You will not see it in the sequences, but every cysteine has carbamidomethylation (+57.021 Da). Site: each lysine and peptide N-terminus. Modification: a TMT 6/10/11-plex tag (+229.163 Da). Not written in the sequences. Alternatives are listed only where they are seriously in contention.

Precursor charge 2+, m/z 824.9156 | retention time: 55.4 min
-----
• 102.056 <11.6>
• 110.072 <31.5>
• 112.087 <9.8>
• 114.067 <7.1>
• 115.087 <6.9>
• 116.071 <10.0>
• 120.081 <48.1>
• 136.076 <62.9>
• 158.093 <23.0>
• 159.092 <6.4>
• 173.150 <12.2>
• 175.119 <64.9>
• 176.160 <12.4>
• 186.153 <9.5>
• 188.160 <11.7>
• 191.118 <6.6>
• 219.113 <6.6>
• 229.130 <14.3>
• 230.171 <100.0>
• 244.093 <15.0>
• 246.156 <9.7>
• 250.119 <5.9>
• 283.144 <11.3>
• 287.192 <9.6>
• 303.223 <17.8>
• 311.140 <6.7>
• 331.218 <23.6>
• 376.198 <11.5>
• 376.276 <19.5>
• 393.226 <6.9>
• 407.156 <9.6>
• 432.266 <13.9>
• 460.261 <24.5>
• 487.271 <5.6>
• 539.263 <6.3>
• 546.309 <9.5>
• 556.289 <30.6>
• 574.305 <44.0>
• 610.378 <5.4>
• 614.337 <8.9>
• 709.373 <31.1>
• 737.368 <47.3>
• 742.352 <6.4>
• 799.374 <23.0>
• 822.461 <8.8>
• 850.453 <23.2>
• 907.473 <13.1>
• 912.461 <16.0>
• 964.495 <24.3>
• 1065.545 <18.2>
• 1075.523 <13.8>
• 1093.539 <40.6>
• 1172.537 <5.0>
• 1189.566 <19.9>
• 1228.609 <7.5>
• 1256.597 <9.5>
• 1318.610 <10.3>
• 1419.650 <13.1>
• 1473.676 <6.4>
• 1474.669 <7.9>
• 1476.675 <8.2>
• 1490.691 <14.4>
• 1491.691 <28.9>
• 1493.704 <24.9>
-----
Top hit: TENYLGGEYFAR
Estimated confidence: very strong, 99%
Modified residues: only the fixed ones; Calculated mass: 1647.8096 Da; Precursor error: +4.3 ppm; Matched intensity: 77%; Neutral mass: 1647.817 Da; Stretches of unproven order: none
Peaks accounted for: 102.056 [immonium E]; 112.087 [immonium R-NH3]; 120.081 [immonium F]; 136.076 [immonium Y]; 158.093 [y1-NH3]; 175.119 [y1]; 191.118 [int(FA-CO)]; 219.113 [int(FA)]; 229.130 [y2-NH3]; 230.171 [intact tag]; 244.093 [int(EN)]; 246.156 [y2]; 283.144 [int(YF-CO)]; 303.223 [a1]; 311.140 [int(YF)]; 331.218 [b1]; 376.198 [y3-NH3]; 393.226 [y3]; 407.156 [int(ENY)]; 432.266 [a2]; 460.261 [b2]; 539.263 [y4-NH3]; 546.309 [a3]; 556.289 [y4]; 574.305 [b3]; 709.373 [a4]; 737.368 [b4]; 742.352 [y6]; 799.374 [y7]; 822.461 [a5]; 850.453 [b5]; 907.473 [b6]; 912.461 [y8]; 964.495 [b7]; 1065.545 [a8]; 1075.523 [y9]; 1093.539 [b8]; 1172.537 [y10-NH3]; 1189.566 [y10]; 1228.609 [a9]; 1256.597 [b9]; 1318.610 [y11]

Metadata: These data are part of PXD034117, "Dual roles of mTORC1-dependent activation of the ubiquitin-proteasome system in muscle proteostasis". This sample is of Mus musculus origin. Experimental condition: material: skeletal muscle. Digested with trypsin. Data were collected on Q Exactive HF.